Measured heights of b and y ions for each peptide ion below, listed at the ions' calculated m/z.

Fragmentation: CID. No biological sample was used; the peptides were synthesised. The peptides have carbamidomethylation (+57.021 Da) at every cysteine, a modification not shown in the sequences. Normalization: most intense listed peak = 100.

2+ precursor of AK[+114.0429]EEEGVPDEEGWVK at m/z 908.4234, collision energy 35
314.18 2 b2
443.22 4 b3
489.28 4 y4
572.27 3 b4
599.76 1 b10++
618.32 3 y5
701.31 6 b5
747.37 7 y6
758.33 3 b6
857.40 52 b7
862.39 2 y7
872.90 1 y14++
959.45 100 y8
1058.52 5 y9
1069.48 3 b9
1115.54 20 y10
1198.52 2 b10
1244.58 7 y11
1327.56 3 b11
1373.62 6 y12
1502.66 10 y13
1570.67 2 b13
1669.73 3 b14

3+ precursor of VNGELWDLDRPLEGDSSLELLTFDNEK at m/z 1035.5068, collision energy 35
390.20 7 y3
400.18 1 b4
505.23 19 y4
513.27 6 b5
599.80 2 b10++
611.32 2 y10++
648.32 2 b11++
652.29 39 y5
654.84 4 y11++
698.35 1 y12++
699.35 4 b6
704.86 3 b12++
753.34 100 y6
755.87 7 y13++
769.39 11 b13++
784.38 5 y14++
797.90 4 b14++
814.37 6 b7
848.90 7 y15++
855.41 11 b15++
866.43 57 y7
898.93 13 b16++
905.44 3 y16++
927.46 11 b8
942.44 9 b17++
953.97 36 y17++
979.51 42 y8
998.98 34 b18++
1042.48 3 b9
1063.51 40 b19++
1089.53 26 y19++
1108.55 53 y9
1120.05 59 b20++
1146.07 18 y20++
1176.59 75 b21++
1198.59 25 b10
1203.59 19 y21++
1221.64 14 y10
1227.11 26 b22++
1295.64 4 b11
1296.63 66 y22++
1300.65 19 b23++
1308.67 10 y11
1353.17 22 y23++
1358.16 18 b24++
1395.70 17 y12
1408.72 5 b12
1415.18 5 b25++
1417.69 6 y24++
1446.20 30 y25++
1479.70 15 b26++
1503.22 2 y26++
1510.73 3 y13
1537.76 5 b13
1567.75 9 y14
1594.79 1 b14
1696.79 2 y15
1709.81 3 b15
1796.84 1 b16

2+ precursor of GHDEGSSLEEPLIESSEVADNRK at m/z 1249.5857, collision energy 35
417.26 37 y3
439.16 8 b4
496.18 3 b5
532.28 7 y4
569.74 3 b11++
583.21 8 b6
603.32 16 y5
670.24 6 b7
680.86 2 y12++
702.39 17 y6
729.38 2 y13++
747.34 7 b14++
783.33 17 b8
790.86 2 b15++
831.43 8 y7
858.43 3 y15++
898.89 1 b17++
912.37 40 b9
918.46 13 y8
948.43 17 b18++
958.48 6 y17++
983.95 2 b19++
1002.00 3 y18++
1005.50 42 y9
1030.51 18 y19++
1041.41 79 b10
1098.48 4 b21++
1134.54 53 y10
1138.46 2 b11
1221.07 4 y22++
1360.71 4 y12
1364.63 27 b13
1457.76 100 y13
1493.68 16 b14
1580.71 3 b15
1586.80 29 y14
1667.74 3 b16
1715.84 12 y15
1796.78 3 b17
1828.93 4 y16
1895.85 10 b18
1915.96 4 y17
1966.89 2 b19

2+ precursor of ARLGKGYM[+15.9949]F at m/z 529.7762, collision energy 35
228.15 33 b2
313.12 50 y2
359.67 33 y6++
447.24 83 b8++
526.35 17 b5
718.32 33 y6
746.43 100 b7
831.41 33 y7

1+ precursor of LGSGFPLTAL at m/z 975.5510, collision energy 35
304.19 1 y3
417.27 2 y4
462.23 4 b5
514.32 100 y5
559.29 5 b6
661.39 7 y6
672.37 22 b7
718.41 3 y7
773.42 20 b8
805.45 5 y8
844.46 41 b9
862.47 2 y9

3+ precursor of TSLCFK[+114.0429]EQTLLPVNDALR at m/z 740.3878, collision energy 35
359.24 1 y3
392.72 18 y7++
449.26 5 y8++
462.20 3 b4
554.76 1 b8++
588.31 6 y5
605.28 2 b9++
609.27 6 b5
661.82 18 b10++
687.38 5 y6
718.37 50 b11++
766.89 2 b12++
784.43 100 y7
805.95 2 y13++
816.43 1 b13++
851.41 5 b6
879.48 4 y14++
897.52 16 y8
959.50 3 y15++
980.45 2 b7
1010.60 3 y9
1016.04 2 y16++
1108.51 1 b8
1111.65 2 y10
1322.64 2 b10
1435.72 5 b11

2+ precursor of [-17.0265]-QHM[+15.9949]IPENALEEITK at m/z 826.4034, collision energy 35
249.10 6 b2
396.13 36 b3
490.29 2 y4
509.22 24 b4
619.33 2 y5
702.83 1 b12++
732.41 2 y6
735.31 2 b6
753.35 1 b13++
803.45 2 y7
849.36 1 b7
917.49 3 y8
920.39 2 b8
1033.48 2 b9
1046.54 2 y9
1143.59 100 y10
1162.52 3 b10
1256.67 6 y11
1291.56 2 b11
1403.71 2 y12
1404.65 3 b12

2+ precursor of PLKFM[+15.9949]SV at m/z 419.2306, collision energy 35
205.12 18 y2
211.14 27 b2
339.24 9 b3
352.15 42 y3
360.69 33 b6++
486.31 6 b4
499.22 9 y4
627.32 100 y5
633.34 21 b5
720.37 6 b6
740.40 42 y6

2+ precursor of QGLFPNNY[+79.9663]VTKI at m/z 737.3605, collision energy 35
260.20 3 y2
299.17 18 b3
361.24 5 y3
446.24 11 b4
460.31 5 y4
514.74 67 y8++
543.29 1 b5
588.28 32 y9++
644.82 5 y10++
657.34 1 b6
671.81 8 b11++
673.33 5 y11++
703.34 5 y5
771.38 1 b7
817.39 5 y6
931.43 5 y7
1014.41 2 b8
1028.48 100 y8
1113.48 7 b9
1175.55 21 y9
1214.52 8 b10
1288.63 1 y10

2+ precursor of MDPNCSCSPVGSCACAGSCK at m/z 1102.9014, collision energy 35
394.18 1 y3
451.20 2 y4
522.23 2 y5
578.73 2 y11++
618.20 2 b5
670.77 3 y13++
682.26 4 y6
705.23 2 b6
753.30 5 y7
865.26 5 b7
874.32 2 y16++
913.33 9 y8
952.30 10 b8
979.87 100 y18++
1000.36 6 y9
1037.38 5 y19++
1049.35 2 b9
1057.39 33 y10
1148.42 17 b10
1156.45 2 y11
1205.44 4 b11
1253.51 27 y12
1292.47 3 b12
1340.54 18 y13
1452.50 2 b13
1500.57 5 y14
1523.54 4 b14
1587.60 8 y15
1683.57 3 b15
1747.63 3 y16
1754.61 3 b16
1811.63 1 b17

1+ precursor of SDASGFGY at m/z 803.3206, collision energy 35
239.10 3 y2
274.10 2 b3
361.14 2 b4
386.17 10 y3
418.16 6 b5
443.19 11 y4
530.22 25 y5
565.23 100 b6
601.26 19 y6
622.25 48 b7

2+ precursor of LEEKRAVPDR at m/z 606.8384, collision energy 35
175.12 18 y1
243.13 3 b2
357.21 3 y6++
372.18 2 b3
387.20 18 y3
421.25 67 y7++
486.27 49 y4
519.78 5 b9++
550.30 4 y9++
557.30 17 y5
656.37 6 b5
727.41 3 b6
826.48 16 b7
841.50 3 y7
1038.56 100 b9

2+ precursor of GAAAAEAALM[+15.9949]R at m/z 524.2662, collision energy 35
175.12 11 y1
200.10 14 b3
271.14 26 b4
322.15 40 y2
342.18 45 b5
353.68 1 y6++
389.20 4 y7++
424.72 12 y8++
435.24 69 y3
460.24 39 y9++
471.22 46 b6
495.76 1 y10++
506.28 91 y4
542.26 45 b7
577.31 97 y5
613.29 52 b8
706.36 100 y6
726.38 36 b9
777.39 91 y7
848.43 20 y8
873.41 25 b10
919.47 4 y9

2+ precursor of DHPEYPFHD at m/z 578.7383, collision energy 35
253.09 47 b2
271.10 5 y2
350.15 2 b3
452.70 11 y7++
479.19 3 b4
512.22 29 b8++
515.22 9 y4
521.22 18 y8++
642.25 6 b5
678.29 6 y5
739.30 1 b6
807.33 2 y6
886.37 14 b7
904.38 100 y7